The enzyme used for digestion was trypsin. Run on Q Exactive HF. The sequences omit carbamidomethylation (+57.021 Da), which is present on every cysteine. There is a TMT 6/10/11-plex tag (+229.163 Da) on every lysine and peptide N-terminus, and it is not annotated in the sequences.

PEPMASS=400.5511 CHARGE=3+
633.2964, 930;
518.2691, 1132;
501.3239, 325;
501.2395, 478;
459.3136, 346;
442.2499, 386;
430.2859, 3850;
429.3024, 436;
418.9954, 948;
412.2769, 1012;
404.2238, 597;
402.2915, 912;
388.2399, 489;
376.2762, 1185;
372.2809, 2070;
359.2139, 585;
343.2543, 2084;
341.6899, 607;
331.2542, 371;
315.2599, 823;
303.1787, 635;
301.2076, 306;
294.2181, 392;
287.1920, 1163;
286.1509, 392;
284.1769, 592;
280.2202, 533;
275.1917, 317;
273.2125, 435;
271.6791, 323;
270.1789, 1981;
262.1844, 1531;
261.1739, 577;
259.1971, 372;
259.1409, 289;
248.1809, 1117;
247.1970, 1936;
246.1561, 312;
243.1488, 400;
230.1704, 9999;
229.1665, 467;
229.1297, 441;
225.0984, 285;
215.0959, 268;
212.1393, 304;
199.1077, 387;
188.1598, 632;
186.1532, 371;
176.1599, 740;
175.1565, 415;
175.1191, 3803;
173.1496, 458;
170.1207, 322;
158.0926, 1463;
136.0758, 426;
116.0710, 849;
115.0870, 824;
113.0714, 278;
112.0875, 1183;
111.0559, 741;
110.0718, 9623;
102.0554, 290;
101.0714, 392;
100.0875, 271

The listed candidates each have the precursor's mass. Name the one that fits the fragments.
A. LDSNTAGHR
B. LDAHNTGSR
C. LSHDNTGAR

The answer is C. Matching b and y ions: 2 for A, 2 for B and 10 for C.

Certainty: confident, 99%
Matched peaks: tag ion = 230.1704, immonium H = 110.0718, b2+ = 430.2859, y1+ = 175.1191, b1+ = 343.2543, y1-NH3+ = 158.0926, immonium R-NH3 = 112.0875, y5+ = 518.2691, b2-H2O+ = 412.2769, y6+ = 633.2964, a2+ = 402.2915, a1+ = 315.2599, y3+ = 303.1787, b4++ = 341.6899, y4+ = 404.2238, b3++ = 284.1769, y5-NH3+ = 501.2395, y2-NH3+ = 229.1297, y3-NH3+ = 286.1509, y2+ = 246.1561, SH internal = 225.0984